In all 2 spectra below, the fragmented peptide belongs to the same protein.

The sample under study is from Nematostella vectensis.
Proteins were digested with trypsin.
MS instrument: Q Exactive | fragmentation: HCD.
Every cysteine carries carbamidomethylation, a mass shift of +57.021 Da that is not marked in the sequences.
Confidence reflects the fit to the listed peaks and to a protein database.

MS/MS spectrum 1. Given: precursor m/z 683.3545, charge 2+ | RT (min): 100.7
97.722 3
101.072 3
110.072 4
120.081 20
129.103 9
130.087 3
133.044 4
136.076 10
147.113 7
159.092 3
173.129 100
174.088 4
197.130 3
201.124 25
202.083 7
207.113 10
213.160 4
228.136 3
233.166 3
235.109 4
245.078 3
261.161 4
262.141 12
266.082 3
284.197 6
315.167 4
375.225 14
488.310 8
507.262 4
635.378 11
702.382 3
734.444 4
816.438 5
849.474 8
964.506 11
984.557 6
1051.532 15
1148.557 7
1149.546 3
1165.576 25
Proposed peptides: {"SLNSDDVFILDK": 0.99}
Fragment matches: 120.081 (imm. F), 129.103 (y1-H2O), 130.087 (y1-NH3), 147.113 (y1), 173.129 (a2), 174.088 (internal NS-CO), 201.124 (b2), 202.083 (internal NS), 228.136 (internal LN), 233.166 (internal FI-CO), 261.161 (internal FI), 262.141 (y2), 315.167 (b3), 375.225 (y3), 488.310 (y4), 635.378 (y5), 734.444 (y6), 849.474 (y7), 964.506 (y8), 1051.532 (y9), 1148.557 (y10-NH3), 1165.576 (y10)

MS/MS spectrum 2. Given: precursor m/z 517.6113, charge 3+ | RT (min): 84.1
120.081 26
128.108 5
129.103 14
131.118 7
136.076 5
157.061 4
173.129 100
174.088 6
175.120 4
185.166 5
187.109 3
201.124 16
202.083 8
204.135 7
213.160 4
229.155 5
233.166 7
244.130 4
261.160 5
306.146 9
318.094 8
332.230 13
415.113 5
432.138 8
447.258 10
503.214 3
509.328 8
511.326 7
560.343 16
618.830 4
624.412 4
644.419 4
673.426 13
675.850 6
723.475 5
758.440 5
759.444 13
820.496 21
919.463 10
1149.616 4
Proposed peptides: {"SLNSDDVFILDKGK": 0.99}
Fragment matches: 120.081 (imm. F), 129.103 (y1-H2O), 173.129 (a2), 174.088 (internal NS-CO), 187.109 (y2-NH3), 201.124 (b2), 202.083 (internal NS), 204.135 (y2), 233.166 (internal FI-CO), 244.130 (internal DK), 261.160 (internal FI), 318.094 (internal SDD), 332.230 (y3), 432.138 (internal NSDD), 447.258 (y4), 560.343 (y5), 618.830 (y11++), 673.426 (y6), 675.850 (y12++), 820.496 (y7), 1149.616 (y10)

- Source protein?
  Gelsolin-like domain-containing protein (NEMVEDRAFT_v1g177729, A7RGU9).

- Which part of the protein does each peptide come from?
  SLNSDDVFILDK (190-201), SLNSDDVFILDKGK (190-203).

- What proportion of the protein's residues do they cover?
  14 of 395 residues, which is 4%.